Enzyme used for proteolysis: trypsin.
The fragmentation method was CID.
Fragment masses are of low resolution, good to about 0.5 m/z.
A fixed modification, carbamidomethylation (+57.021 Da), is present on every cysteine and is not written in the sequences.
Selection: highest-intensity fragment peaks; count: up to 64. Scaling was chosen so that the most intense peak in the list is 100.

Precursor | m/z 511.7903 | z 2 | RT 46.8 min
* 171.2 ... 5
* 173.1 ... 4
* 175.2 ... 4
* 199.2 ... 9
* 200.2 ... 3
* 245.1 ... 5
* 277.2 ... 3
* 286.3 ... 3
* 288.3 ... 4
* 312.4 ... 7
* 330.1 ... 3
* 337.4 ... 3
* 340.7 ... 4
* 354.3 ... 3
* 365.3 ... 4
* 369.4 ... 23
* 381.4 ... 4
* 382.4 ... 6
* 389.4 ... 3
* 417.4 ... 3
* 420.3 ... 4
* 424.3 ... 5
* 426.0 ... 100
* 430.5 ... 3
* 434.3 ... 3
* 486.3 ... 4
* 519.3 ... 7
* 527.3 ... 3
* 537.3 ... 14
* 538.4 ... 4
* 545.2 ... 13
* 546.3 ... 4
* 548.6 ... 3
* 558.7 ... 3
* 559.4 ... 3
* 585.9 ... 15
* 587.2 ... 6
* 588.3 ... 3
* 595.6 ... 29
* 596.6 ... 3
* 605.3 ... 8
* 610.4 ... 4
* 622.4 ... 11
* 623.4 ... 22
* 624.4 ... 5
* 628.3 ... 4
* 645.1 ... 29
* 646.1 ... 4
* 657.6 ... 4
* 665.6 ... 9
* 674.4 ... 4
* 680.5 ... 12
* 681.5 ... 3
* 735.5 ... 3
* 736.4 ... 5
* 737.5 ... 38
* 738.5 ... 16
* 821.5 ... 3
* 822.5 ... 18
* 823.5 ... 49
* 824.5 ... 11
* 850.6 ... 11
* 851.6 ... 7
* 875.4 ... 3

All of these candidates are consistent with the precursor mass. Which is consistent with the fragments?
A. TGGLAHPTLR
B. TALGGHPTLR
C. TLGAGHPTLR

B, which is TALGGHPTLR.

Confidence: 99%
Ion assignments:
- 173.1: b2
- 175.2: y1
- 286.3: b3
- 288.3: y2
- 369.4: y7^2+
- 389.4: y3
- 426.0: y8^2+
- 486.3: y4
- 519.3: b6-H2O
- 537.3: b6
- 538.4: b6 M+1
- 605.3: y5-H2O
- 623.4: y5
- 624.4: y5 M+1
- 680.5: y6
- 681.5: y6 M+1
- 735.5: b8
- 737.5: y7
- 738.5: y7 M+1
- 850.6: y8
- 851.6: y8 M+1